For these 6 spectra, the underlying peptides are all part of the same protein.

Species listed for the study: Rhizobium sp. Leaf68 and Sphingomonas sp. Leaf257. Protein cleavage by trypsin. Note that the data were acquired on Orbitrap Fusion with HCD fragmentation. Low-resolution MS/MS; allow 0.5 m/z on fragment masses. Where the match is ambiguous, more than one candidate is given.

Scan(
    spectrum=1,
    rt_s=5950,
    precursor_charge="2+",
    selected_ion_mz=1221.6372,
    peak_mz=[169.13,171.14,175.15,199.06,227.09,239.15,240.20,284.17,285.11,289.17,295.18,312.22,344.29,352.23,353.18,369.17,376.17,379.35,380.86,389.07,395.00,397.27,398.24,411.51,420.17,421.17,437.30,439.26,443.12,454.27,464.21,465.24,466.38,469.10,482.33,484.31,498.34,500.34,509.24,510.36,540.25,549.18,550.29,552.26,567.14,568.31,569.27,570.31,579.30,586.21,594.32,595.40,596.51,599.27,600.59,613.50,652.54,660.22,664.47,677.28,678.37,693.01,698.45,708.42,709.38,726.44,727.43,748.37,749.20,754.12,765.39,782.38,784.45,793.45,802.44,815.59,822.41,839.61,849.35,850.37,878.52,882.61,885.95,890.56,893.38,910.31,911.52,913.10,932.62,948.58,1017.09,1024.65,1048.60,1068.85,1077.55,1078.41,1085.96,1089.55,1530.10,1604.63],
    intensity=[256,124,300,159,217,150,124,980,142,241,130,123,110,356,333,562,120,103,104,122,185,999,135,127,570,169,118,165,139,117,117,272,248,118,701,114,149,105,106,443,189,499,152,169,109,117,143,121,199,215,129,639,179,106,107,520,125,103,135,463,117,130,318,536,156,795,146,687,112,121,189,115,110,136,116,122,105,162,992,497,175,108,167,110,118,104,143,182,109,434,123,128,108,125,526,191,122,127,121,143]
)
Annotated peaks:
| m/z | ion |
|---|---|
| 175.15 | y1 +R |
| 289.17 | y2 +N |
| 420.17 | y3 +M |
| 549.18 | y4 +E |
| 677.28 | y5 +Q |
| 748.37 | y6 +A |
| 849.35 | y7 +T |
| 948.58 | y8 +V |
| 1077.55 | y9 +E |
| 802.44 | y15++ |
| 171.14 | b2 +LG |
| 284.17 | b3 +L |
| 397.27 | b4 +L |
| 510.36 | b5 +L |
| 726.44 | b7 +SE |
| 839.61 | b8 +I |
| 1024.65 | b10 +GQ |
| 379.35 | b4-H2O |
| 579.30 | b6-H2O |
| 708.42 | b7-H2O |
| 878.52 | b9-H2O |
| 482.33 | a5 |
| 698.45 | a7 |
| 398.24 | b4 isotope |
| 421.17 | y3 isotope |
| 550.29 | y4 isotope |
| 678.37 | y5 isotope |
| 709.38 | b7-H2O isotope |
| 727.43 | b7 isotope |
| 749.20 | y6 isotope |
| 850.37 | y7 isotope |
| 1078.41 | y9 isotope |
Ranking:
1) LGLLLSEIGQANGVEVTAQEMNR (99%)

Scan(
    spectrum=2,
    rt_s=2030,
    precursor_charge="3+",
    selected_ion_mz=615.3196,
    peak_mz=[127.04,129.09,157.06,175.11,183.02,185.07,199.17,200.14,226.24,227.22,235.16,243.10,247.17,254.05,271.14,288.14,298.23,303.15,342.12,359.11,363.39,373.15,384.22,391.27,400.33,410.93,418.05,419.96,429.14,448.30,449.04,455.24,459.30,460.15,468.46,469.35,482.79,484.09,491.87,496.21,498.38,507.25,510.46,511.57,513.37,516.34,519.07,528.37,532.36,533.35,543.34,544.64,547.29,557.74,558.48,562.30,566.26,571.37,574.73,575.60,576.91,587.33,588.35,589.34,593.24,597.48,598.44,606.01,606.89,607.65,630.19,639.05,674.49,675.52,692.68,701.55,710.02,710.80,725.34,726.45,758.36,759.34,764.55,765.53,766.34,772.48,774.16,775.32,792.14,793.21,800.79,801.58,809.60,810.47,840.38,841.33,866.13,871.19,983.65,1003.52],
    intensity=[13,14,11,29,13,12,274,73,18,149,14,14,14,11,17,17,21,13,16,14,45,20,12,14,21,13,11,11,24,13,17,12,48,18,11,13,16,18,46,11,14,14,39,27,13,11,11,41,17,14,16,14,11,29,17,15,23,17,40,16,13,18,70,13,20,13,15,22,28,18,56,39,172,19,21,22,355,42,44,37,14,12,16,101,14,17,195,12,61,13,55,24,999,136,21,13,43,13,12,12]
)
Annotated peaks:
| m/z | ion |
|---|---|
| 175.11 | y1 +R |
| 459.30 | y3 +RQ |
| 639.05 | y10++ |
| 674.49 | y11++ +A |
| 710.02 | y12++ +A |
| 774.16 | y13++ +Q |
| 809.60 | y14++ +A |
| 866.13 | y15++ +I |
| 227.22 | b2 +LI |
| 298.23 | b3 +A |
| 199.17 | a2 |
| 460.15 | y3 isotope |
Ranking:
1) LIAQAAQQYGPEDRQR (99%)

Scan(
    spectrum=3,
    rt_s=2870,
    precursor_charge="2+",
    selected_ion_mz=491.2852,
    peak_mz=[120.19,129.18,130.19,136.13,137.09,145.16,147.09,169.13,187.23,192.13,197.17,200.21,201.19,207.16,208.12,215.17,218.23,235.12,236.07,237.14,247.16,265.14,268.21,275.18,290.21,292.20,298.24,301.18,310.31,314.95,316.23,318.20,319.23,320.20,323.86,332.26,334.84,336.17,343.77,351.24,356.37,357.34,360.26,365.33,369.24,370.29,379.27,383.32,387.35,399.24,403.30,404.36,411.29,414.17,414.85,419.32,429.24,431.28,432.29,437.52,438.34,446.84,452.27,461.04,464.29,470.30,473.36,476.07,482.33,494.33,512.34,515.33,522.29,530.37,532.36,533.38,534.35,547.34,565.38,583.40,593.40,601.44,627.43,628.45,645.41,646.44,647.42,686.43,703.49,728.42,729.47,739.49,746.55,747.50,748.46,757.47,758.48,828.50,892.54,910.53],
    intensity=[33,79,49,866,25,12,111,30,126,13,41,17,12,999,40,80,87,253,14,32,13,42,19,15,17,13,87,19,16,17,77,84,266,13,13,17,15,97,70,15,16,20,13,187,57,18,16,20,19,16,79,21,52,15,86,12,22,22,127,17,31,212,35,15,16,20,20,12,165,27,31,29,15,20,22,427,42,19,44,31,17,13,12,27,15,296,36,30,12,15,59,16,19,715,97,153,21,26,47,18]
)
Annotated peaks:
| m/z | ion |
|---|---|
| 147.09 | y1 +K |
| 218.23 | y2 +A |
| 319.23 | y3 +T |
| 432.29 | y4 +I |
| 533.38 | y5 +T |
| 646.44 | y6 +L |
| 747.50 | y7 +T |
| 235.12 | b2 +AY |
| 336.17 | b3 +T |
| 129.18 | y1-H2O |
| 515.33 | y5-H2O |
| 628.45 | y6-H2O |
| 729.47 | y7-H2O |
| 365.33 | y7-H2O++ |
| 892.54 | y8-H2O |
| 446.84 | y8-H2O++ |
| 318.20 | b3-H2O |
| 431.28 | b4-H2O |
| 532.36 | b5-H2O |
| 207.16 | a2 |
| 482.33 | p-H2O++ |
| 136.13 | imm(Y) |
| 534.35 | y5 isotope |
| 647.42 | y6 isotope |
| 748.46 | y7 isotope |
Ranking:
1) AYTLTITAK (99%)

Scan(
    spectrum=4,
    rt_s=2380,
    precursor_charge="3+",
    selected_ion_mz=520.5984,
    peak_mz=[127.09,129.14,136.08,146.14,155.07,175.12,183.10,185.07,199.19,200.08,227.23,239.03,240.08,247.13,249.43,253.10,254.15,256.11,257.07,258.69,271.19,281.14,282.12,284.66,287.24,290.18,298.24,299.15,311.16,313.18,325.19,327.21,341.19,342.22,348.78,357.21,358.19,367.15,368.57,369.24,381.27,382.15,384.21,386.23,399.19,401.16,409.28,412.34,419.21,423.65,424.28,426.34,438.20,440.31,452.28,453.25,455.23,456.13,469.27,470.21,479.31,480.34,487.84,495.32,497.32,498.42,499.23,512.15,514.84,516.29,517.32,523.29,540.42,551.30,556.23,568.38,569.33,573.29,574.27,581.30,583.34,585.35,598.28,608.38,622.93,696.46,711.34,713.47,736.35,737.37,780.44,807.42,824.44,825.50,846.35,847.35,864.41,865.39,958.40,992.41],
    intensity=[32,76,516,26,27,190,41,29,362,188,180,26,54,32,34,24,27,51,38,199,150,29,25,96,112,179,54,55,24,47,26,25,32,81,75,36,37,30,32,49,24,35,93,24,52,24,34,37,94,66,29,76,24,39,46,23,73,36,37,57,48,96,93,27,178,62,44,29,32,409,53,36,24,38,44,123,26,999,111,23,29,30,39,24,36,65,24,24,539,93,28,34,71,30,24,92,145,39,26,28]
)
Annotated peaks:
| m/z | ion |
|---|---|
| 175.12 | y1 +R |
| 290.18 | y2 +D |
| 419.21 | y3 +E |
| 516.29 | y4 +P |
| 258.69 | y4++ |
| 573.29 | y5 +G |
| 287.24 | y5++ |
| 736.35 | y6 +Y |
| 864.41 | y7 +Q |
| 992.41 | y8 +Q |
| 227.23 | b2 +LI |
| 298.24 | b3 +A |
| 426.34 | b4 +Q |
| 497.32 | b5 +A |
| 568.38 | b6 +A |
| 284.66 | b6++ |
| 696.46 | b7 +Q |
| 824.44 | b8 +Q |
| 401.16 | y3-H2O |
| 847.35 | y7-NH3 |
| 487.84 | y8-H2O++ |
| 409.28 | b4-NH3 |
| 479.31 | b5-H2O |
| 480.34 | b5-NH3 |
| 551.30 | b6-NH3 |
| 199.19 | a2 |
| 136.08 | imm(Y) |
| 498.42 | b5 isotope |
| 517.32 | y4 isotope |
| 569.33 | b6 isotope |
| 574.27 | y5 isotope |
| 737.37 | y6 isotope |
| 825.50 | b8 isotope |
| 865.39 | y7 isotope |
Ranking:
1) LIAQAAQQYGPEDR (99%)

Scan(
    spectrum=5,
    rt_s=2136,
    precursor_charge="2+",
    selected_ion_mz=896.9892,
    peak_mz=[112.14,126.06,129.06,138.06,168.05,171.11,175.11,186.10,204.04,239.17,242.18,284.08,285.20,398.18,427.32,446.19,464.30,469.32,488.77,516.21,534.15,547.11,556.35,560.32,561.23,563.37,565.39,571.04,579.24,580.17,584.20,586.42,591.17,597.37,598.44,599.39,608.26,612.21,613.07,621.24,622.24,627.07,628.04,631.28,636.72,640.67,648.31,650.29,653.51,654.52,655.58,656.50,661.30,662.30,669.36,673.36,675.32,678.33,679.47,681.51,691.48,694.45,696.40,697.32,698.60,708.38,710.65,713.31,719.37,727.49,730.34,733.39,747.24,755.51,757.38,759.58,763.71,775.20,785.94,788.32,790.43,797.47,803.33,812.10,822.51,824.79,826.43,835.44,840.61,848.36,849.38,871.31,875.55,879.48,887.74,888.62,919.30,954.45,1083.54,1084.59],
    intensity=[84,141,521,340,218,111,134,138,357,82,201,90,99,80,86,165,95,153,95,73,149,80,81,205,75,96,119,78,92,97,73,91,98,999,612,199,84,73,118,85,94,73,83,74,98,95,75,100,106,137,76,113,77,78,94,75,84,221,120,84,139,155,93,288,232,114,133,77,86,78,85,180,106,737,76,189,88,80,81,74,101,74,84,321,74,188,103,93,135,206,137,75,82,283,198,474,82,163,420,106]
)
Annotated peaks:
| m/z | ion |
|---|---|
| 175.11 | y1 +R |
| 446.19 | y4 +GLT |
| 560.32 | y5 +N |
| 697.32 | y6 +H |
| 826.43 | y7 +E |
| 954.45 | y8 +Q |
| 1083.54 | y9 +E |
| 691.48 | y12++ +GQI |
| 755.51 | y13++ +K |
| 812.10 | y14++ +L |
| 171.11 | b2 +GL |
| 284.08 | b3 +L |
| 469.32 | b5 +KG |
| 597.37 | b6 +Q |
| 822.51 | b8-NH3 |
| 561.23 | y5 isotope |
| 1084.59 | y9 isotope |
Ranking:
1) GLLKGQIEQEHNGLTR (99%)

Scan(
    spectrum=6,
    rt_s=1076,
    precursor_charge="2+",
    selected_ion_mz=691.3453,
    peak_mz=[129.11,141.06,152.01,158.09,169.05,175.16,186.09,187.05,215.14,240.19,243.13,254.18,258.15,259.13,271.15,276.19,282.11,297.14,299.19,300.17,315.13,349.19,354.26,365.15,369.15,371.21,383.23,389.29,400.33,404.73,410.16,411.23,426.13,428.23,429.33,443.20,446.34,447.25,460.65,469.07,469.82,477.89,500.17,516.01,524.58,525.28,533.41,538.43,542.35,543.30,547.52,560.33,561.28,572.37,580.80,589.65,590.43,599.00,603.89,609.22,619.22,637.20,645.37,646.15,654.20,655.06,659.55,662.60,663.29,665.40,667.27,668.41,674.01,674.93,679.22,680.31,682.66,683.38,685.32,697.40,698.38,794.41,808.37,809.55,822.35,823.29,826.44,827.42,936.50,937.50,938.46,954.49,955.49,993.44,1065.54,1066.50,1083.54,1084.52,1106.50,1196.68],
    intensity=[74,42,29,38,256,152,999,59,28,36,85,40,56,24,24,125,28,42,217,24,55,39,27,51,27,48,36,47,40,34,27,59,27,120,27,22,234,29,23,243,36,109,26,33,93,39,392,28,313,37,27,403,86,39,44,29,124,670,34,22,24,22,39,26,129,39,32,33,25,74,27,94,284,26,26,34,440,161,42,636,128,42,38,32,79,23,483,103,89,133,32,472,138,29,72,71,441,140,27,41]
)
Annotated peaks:
| m/z | ion |
|---|---|
| 175.16 | y1 +R |
| 276.19 | y2 +T |
| 389.29 | y3 +L |
| 446.34 | y4 +G |
| 560.33 | y5 +N |
| 697.40 | y6 +H |
| 826.44 | y7 +E |
| 954.49 | y8 +Q |
| 477.89 | y8++ |
| 1083.54 | y9 +E |
| 1196.68 | y10 +I |
| 599.00 | y10++ |
| 186.09 | b2 +GQ |
| 299.19 | b3 +I |
| 428.23 | b4 +E |
| 685.32 | b6 +QE |
| 822.35 | b7 +H |
| 993.44 | b9 +NG |
| 1106.50 | b10 +L |
| 258.15 | y2-H2O |
| 371.21 | y3-H2O |
| 808.37 | y7-H2O |
| 937.50 | y8-NH3 |
| 1065.54 | y9-H2O |
| 533.41 | y9-H2O++ |
| 169.05 | b2-NH3 |
| 282.11 | b3-NH3 |
| 410.16 | b4-H2O |
| 411.23 | b4-NH3 |
| 667.27 | b6-H2O |
| 271.15 | a3 |
| 400.33 | a4 |
| 794.41 | a7 |
| 542.35 | y9++ or y5-H2O |
| 936.50 | b8 or y8-H2O |
| 682.66 | p-H2O++ |
| 447.25 | y4 isotope |
| 561.28 | y5 isotope |
| 698.38 | y6 isotope |
| 823.29 | b7 isotope |
| 827.42 | y7 isotope |
| 938.46 | y8-NH3 isotope |
| 955.49 | y8 isotope |
| 1084.52 | y9 isotope |
Ranking:
1) GQIEQEHNGLTR (99%)

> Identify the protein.
Trigger factor (tig, A0ABU5LRN5, Sphingomonas sanguinis).

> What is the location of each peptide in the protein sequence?
AYTLTITAK (14-22), GLLKGQIEQEHNGLTR (269-284), GQIEQEHNGLTR (273-284), LGLLLSEIGQANGVEVTAQEMNR (353-375), LIAQAAQQYGPEDR (376-389), LIAQAAQQYGPEDRQR (376-391).

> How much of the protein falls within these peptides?
64 of its 550 residues (12%).